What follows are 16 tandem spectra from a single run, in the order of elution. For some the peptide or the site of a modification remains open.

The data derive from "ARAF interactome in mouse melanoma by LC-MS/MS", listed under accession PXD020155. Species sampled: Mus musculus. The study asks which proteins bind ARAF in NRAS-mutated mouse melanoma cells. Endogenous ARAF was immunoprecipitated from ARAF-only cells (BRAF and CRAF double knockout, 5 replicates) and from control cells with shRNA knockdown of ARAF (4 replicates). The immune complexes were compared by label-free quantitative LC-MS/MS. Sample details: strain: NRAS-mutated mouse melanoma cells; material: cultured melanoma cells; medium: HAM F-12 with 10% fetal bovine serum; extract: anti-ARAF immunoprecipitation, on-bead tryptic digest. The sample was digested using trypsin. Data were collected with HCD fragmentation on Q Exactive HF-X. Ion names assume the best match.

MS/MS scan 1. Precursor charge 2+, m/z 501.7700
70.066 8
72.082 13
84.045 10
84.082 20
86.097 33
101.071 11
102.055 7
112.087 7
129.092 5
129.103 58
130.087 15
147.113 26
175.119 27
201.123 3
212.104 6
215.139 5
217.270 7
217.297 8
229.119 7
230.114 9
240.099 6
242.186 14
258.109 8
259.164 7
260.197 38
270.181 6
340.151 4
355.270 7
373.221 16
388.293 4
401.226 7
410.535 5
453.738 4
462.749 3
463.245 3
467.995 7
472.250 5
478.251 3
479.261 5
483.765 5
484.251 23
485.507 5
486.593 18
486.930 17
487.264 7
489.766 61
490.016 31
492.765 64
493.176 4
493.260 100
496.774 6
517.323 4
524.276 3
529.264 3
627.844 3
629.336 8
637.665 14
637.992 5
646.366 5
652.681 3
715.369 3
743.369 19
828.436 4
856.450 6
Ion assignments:
72.082: immonium V
84.045: immonium E-H2O
101.071: a1
102.055: immonium E
112.087: immonium R-NH3
175.119: y1
230.114: a2
240.099: b2-H2O
258.109: b2
259.164: y4(2+)
340.151: b3-NH3
373.221: y6(2+)
401.226: y3-NH3
492.765: precursor-H2O(2+)
493.260: precursor-NH3(2+)
517.323: y4
629.336: y5-NH3
646.366: y5
828.436: b7
Best match: QEVEVSRR (fairly high, 95%)
Modified residues: none
Chemical formula: C40H71N15O15
Theoretical neutral mass: 1001.5254 Da

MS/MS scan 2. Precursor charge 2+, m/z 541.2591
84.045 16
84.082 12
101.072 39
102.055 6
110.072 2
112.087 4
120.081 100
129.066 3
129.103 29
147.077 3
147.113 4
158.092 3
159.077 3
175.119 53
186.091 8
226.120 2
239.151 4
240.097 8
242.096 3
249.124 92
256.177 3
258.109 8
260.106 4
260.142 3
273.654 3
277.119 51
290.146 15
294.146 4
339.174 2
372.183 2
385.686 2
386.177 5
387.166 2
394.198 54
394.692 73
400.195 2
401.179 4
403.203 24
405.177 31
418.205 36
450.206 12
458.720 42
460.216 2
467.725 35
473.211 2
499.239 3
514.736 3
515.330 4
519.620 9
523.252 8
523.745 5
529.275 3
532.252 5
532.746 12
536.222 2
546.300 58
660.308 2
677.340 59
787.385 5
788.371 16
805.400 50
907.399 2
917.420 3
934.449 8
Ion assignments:
84.045: immonium E-H2O
84.082: immonium K-NH3
101.072: immonium Q
102.055: immonium E
112.087: immonium R-NH3
120.081: immonium F
158.092: y1-NH3
175.119: y1
240.097: internal-EQ-H2O
249.124: a2
258.109: internal-EQ
260.106: internal-QM
260.142: internal-MK
273.654: y4(2+)
277.119: b2
290.146: y2
339.174: y5(2+)
387.166: b3-H2O
394.198: y6-H2O(2+)
394.692: y6-NH3(2+)
400.195: y3-H2O
401.179: y3-NH3
403.203: y6(2+)
405.177: b3
418.205: y3
458.720: y7-H2O(2+)
467.725: y7(2+)
529.275: y4-NH3
532.252: precursor-H2O(2+)
532.746: precursor-NH3(2+)
536.222: b4
546.300: y4
660.308: y5-NH3
677.340: y5
787.385: y6-H2O
788.371: y6-NH3
805.400: y6
907.399: b7
917.420: y7-NH3
934.449: y7
Best match: FEQMKQDR (high, 99%)
Modified residues: none
Chemical formula: C45H72N14O15S
Theoretical neutral mass: 1080.5022 Da

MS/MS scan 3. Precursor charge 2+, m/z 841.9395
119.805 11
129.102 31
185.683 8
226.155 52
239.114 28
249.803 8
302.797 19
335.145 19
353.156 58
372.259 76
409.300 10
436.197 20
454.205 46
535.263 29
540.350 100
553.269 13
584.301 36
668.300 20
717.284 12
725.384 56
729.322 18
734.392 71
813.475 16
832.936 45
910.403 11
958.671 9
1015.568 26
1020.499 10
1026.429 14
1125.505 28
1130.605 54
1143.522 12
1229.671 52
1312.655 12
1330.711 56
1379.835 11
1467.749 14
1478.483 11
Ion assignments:
129.102: y1-H2O
226.155: internal-PK
239.114: internal-HT
335.145: b3-H2O
353.156: b3
372.259: y3
436.197: b4-H2O
454.205: b4
535.263: b5-H2O
540.350: y5
553.269: b5
668.300: b6
725.384: y14-H2O(2+)
734.392: y14(2+)
813.475: y8
832.936: precursor-H2O(2+)
1015.568: y10
1026.429: b10-H2O
1125.505: b11-H2O
1130.605: y11
1143.522: b11
1229.671: y12
1330.711: y13
Best match: SQHTVDTTSSVPAPKK (high, 99%)
Modified residues: none
Chemical formula: C71H119N21O26
Theoretical neutral mass: 1681.8635 Da

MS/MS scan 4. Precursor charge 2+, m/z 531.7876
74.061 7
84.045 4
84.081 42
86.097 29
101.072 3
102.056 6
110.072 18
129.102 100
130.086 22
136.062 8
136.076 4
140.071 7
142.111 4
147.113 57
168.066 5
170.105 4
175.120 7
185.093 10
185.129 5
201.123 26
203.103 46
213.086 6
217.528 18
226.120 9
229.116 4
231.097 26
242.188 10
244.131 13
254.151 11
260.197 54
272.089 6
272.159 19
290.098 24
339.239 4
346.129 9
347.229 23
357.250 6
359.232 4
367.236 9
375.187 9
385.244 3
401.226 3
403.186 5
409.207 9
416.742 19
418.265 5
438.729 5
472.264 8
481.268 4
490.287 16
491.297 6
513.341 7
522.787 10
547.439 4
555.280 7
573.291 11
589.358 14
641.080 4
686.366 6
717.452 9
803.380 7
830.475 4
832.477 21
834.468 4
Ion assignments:
74.061: a1
84.045: immonium E-H2O
84.081: immonium K-NH3
86.097: immonium L/I
102.056: immonium E
129.102: y1-H2O
130.086: y1-NH3
147.113: y1
201.123: internal-VT
203.103: a2
213.086: b2-H2O
231.097: b2
242.188: y2-H2O
244.131: internal-DK
260.197: y2
346.129: b3
359.232: y6(2+)
416.742: y7(2+)
472.264: y8-H2O(2+)
481.268: y8(2+)
490.287: y4
522.787: precursor-H2O(2+)
555.280: b5-H2O
573.291: b5
589.358: y5
717.452: y6
803.380: b7
832.477: y7
Best match: TEDKVTELK (high, 99%)
Modified residues: none
Chemical formula: C45H79N11O18
Theoretical neutral mass: 1061.5605 Da

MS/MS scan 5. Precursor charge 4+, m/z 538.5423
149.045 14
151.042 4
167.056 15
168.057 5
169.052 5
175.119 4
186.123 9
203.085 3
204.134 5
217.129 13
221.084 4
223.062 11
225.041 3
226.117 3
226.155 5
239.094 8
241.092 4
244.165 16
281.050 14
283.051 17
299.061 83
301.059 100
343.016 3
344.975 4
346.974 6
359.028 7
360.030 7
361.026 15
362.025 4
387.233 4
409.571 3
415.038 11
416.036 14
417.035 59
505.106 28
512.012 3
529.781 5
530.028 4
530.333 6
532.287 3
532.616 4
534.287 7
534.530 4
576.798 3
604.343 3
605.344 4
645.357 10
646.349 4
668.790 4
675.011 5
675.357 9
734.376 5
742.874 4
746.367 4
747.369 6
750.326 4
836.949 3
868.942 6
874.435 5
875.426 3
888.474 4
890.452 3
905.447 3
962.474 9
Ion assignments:
226.155: y2-H2O
244.165: y2
387.233: y7(2+)
530.333: y5
534.287: precursor-NH3(4+)
576.798: y10(2+)
645.357: y6
675.011: y18(3+)
836.949: y15-CH4SO(2+)
868.942: y15(2+)
888.474: y8
890.452: b16(2+)
Best match: KTGKPM(ox)INLYTDKDTGKPK (fairly high, 90%)
Modified residues: oxidation on M6
Chemical formula: C94H159N25O30S
Theoretical neutral mass: 2150.1405 Da

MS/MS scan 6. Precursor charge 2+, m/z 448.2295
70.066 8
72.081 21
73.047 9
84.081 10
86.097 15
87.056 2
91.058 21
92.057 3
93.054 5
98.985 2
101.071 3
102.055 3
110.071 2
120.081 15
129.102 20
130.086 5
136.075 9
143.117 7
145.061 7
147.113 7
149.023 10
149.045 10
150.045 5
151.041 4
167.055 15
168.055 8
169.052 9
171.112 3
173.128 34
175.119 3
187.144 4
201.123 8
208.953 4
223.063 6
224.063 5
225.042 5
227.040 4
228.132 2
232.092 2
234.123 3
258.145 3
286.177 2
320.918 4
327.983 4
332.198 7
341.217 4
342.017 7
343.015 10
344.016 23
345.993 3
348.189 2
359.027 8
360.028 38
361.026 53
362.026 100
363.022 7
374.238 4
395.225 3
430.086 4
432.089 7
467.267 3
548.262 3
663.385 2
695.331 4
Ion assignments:
84.081: immonium K-NH3
86.097: immonium L/I
87.056: immonium N
102.055: immonium E
120.081: immonium F
129.102: y1-H2O
130.086: y1-NH3
147.113: y1
173.128: a2
201.123: b2
348.189: b3
548.262: b5
695.331: y6
Best match: SLFAENSK (fairly high, 90%)
Modified residues: none
Chemical formula: C39H62N10O14
Theoretical neutral mass: 894.4447 Da

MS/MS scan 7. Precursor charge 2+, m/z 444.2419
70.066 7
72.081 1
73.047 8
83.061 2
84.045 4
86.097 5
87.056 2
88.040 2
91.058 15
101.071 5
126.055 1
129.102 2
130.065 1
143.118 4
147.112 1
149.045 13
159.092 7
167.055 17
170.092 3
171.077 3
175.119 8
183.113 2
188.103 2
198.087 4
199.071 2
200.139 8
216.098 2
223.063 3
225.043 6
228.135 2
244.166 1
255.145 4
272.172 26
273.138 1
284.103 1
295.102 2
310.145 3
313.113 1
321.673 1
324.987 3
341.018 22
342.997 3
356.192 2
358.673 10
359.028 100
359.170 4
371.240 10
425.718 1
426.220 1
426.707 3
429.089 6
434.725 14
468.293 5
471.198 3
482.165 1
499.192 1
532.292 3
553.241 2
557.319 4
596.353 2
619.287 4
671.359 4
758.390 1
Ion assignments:
70.066: immonium P
84.045: immonium Q-NH3
86.097: immonium L/I
87.056: a1
101.071: immonium Q
175.119: y1
200.139: a2
228.135: b2
356.192: b3
371.240: y3-CH4SO
468.293: y4-CH4SO
532.292: y4
596.353: y5-CH4SO
Best match: NLQPLM(ox)R (medium, 80%); else other (very low, 20%)

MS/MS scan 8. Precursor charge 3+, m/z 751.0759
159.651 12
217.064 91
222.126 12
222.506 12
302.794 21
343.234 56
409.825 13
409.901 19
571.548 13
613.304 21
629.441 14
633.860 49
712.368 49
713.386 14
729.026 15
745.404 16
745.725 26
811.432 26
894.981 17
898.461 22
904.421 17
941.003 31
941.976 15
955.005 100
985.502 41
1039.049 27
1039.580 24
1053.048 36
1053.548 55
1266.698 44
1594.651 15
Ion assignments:
343.234: y3
613.304: b6
633.860: y12(2+)
712.368: b7
745.404: precursor-NH3(3+)
811.432: b8
898.461: b9
955.005: b19(2+)
985.502: b10
1039.049: y21-H2O(2+)
1053.048: b21(2+)
1053.548: b21(2+) isotope
1266.698: y12
Best match: RPTSNGVVSSPNSTSRPALPVK (fairly high, 90%)
Modified residues: none
Chemical formula: C95H163N31O32
Theoretical neutral mass: 2250.2080 Da

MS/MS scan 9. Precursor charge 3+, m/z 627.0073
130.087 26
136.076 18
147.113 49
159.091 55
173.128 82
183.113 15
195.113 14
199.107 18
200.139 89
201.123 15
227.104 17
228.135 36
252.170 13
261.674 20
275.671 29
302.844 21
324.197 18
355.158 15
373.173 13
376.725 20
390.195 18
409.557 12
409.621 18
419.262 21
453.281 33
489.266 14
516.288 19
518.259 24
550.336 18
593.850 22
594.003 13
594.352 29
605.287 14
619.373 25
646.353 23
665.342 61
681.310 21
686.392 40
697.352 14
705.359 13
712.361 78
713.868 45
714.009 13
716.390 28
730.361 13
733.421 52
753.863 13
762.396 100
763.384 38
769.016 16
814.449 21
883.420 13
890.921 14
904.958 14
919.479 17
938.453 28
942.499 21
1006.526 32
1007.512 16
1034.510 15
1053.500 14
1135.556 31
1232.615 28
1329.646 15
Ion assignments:
130.087: y1-NH3
147.113: y1
159.091: immonium W
173.128: internal-TV-CO
183.113: internal-TV-H2O
195.113: internal-PP
199.107: internal-PE-CO
200.139: a2
201.123: internal-TV
227.104: internal-PE
228.135: b2
275.671: b5(2+)
324.197: b6(2+)
419.262: y4
453.281: b4
518.259: internal-PPPPE
550.336: b5
619.373: y6
665.342: y12(2+)
705.359: y13-NH3(2+)
713.868: y13(2+)
716.390: y7-NH3
733.421: y7
762.396: y14(2+)
942.499: b9-H2O
1006.526: y9
1135.556: y10
1232.615: y11
Best match: NLKPPPPESWNTVSGKK (high, 99%)
Modified residues: none
Chemical formula: C85H135N23O25
Theoretical neutral mass: 1877.9999 Da

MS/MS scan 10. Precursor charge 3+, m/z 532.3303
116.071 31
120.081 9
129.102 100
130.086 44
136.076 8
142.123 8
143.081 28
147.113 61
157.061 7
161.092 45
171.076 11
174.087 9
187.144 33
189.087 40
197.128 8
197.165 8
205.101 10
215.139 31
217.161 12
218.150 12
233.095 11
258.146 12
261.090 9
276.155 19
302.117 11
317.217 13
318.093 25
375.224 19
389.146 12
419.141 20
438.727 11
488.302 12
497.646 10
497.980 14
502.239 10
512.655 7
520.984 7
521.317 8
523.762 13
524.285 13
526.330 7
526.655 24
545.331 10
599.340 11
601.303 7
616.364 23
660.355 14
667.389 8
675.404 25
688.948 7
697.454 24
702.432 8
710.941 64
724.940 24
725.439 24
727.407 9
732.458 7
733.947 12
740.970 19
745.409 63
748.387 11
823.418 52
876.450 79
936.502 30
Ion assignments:
129.102: y1-H2O
130.086: y1-NH3
147.113: y1
174.087: a2
526.330: precursor-H2O(3+)
526.655: precursor-NH3(3+)
675.404: b13(2+)
697.454: y13(2+)
724.940: b14(2+)
725.439: b14(2+) isotope
732.458: y14-NH3(2+)
740.970: y14(2+)
Best match: NSSVIVRRIPIGGVK (fairly high, 90%)
Modified residues: none
Chemical formula: C70H127N23O19
Theoretical neutral mass: 1593.9679 Da
Looks chimeric with: KLYDIDVAK, 2+, precursor 532.80. Ions: y2 218.150, y3 317.217, y5 545.331, y6 660.355, b6 748.387, y7 823.418, y8 936.502

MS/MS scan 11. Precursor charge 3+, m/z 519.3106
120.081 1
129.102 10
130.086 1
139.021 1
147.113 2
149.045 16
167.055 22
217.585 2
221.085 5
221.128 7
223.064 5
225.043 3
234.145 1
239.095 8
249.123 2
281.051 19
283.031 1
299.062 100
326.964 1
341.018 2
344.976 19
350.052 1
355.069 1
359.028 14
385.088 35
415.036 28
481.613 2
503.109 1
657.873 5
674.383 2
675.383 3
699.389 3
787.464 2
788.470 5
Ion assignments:
129.102: y1-H2O
130.086: y1-NH3
147.113: y1
234.145: y2
481.613: y13(3+)
657.873: y12(2+)
Best match: LKDENGALIRVISK (low, 60%); else other (low, 40%)

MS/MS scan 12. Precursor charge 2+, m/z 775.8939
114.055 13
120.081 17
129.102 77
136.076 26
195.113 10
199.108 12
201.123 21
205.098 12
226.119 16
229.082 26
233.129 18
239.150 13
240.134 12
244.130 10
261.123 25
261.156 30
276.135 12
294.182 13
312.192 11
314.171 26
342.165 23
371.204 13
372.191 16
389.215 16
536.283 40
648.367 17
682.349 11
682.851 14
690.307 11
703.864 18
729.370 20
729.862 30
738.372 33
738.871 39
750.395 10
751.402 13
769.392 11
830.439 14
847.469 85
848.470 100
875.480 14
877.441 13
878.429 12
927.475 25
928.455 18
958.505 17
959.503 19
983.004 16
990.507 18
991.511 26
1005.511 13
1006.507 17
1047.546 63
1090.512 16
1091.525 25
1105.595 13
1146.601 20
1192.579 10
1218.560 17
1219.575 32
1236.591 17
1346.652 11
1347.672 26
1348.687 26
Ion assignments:
136.076: immonium Y
648.367: y6
703.864: y13(2+)
738.372: y14-H2O(2+)
738.871: y14-NH3(2+)
875.480: y8
990.507: y9
1047.546: y10
1146.601: y11
Best match: GSPYVGDQVTLTTGR (fairly high, 90%)
Modified residues: none
Chemical formula: C66H107N19O24
Theoretical neutral mass: 1549.7736 Da

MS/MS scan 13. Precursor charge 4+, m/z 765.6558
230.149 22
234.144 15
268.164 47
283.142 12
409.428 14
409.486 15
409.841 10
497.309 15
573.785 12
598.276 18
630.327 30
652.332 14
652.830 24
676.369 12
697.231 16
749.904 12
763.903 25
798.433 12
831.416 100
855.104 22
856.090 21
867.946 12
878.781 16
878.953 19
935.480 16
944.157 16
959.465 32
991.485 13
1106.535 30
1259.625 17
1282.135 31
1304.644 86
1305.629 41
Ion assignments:
230.149: b2
234.144: y2
268.164: internal-PVA
497.309: b5
598.276: internal-PGQSLD
652.332: b13(2+)
652.830: y13(2+)
831.416: y8
855.104: y25(3+)
878.781: y26(3+)
878.953: y17(2+)
944.157: y28(3+)
959.465: y10
1106.535: y11
1282.135: y25(2+)
1304.644: y13
Best match: KTPVAPGPPSHFSPNKLPTFGAPGQSLDSK (fairly high, 90%)
Modified residues: none
Chemical formula: C139H215N37O41
Theoretical neutral mass: 3058.5876 Da

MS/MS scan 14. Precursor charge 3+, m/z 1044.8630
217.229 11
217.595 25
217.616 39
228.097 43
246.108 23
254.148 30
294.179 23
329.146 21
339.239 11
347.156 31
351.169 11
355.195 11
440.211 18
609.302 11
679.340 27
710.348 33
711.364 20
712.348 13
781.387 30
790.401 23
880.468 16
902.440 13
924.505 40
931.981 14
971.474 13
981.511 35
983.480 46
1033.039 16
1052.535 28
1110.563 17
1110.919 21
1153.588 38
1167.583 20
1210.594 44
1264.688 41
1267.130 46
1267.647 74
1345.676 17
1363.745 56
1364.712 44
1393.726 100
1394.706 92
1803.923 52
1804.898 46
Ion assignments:
228.097: b3-H2O
246.108: b3
254.148: internal-PGV
329.146: b4-H2O
347.156: b4
355.195: internal-TPGV
710.348: y5
781.387: y6
880.468: y7
981.511: y8
1052.535: y9
1153.588: y10
1167.583: b24-H2O(2+)
1210.594: y22(2+)
1267.130: y23(2+)
1363.745: y12
1393.726: y26(2+)
1803.923: y16
Best match: SSATPGVISFSSAHPQSQPITATVAPFQYR (fairly high, 90%)
Modified residues: none
Chemical formula: C140H214N38O44
Theoretical neutral mass: 3131.5676 Da

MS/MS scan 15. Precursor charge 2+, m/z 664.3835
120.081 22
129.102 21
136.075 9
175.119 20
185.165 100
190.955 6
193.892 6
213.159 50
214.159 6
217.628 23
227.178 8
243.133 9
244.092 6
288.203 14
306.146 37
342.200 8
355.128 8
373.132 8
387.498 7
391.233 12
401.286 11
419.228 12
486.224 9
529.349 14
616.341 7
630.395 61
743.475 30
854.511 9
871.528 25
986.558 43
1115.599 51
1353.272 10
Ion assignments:
175.119: y1
185.165: a2
213.159: b2
243.133: internal-LE
244.092: internal-DQ
288.203: y2
342.200: b3
373.132: internal-EDQ
401.286: y3
529.349: y4
630.395: y5
743.475: y6
854.511: y7-NH3
871.528: y7
986.558: y8
1115.599: y9
Best match: VLEDQLTQILR (high, 99%)
Modified residues: none
Chemical formula: C58H102N16O19
Theoretical neutral mass: 1326.7507 Da

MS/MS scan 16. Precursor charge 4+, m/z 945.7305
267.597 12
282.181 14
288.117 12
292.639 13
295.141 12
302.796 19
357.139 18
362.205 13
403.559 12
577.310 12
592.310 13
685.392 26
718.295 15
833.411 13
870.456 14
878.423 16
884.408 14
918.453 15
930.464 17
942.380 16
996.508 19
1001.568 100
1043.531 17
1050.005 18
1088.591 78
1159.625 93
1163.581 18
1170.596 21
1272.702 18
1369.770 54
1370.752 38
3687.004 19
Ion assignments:
282.181: internal-PLA
288.117: b3
357.139: b4-H2O
362.205: y4
685.392: y14(2+)
718.295: b8
833.411: b16-H2O(2+)
930.464: b10
1001.568: y10
1088.591: y11
1159.625: y12
1272.702: y13
1369.770: y14
Best match: ADTSSQGALVFLSKDYEIENQNPLASPTNTLLGSAK (fairly high, 90%)
Modified residues: none
Chemical formula: C164H263N43O59
Theoretical neutral mass: 3778.8901 Da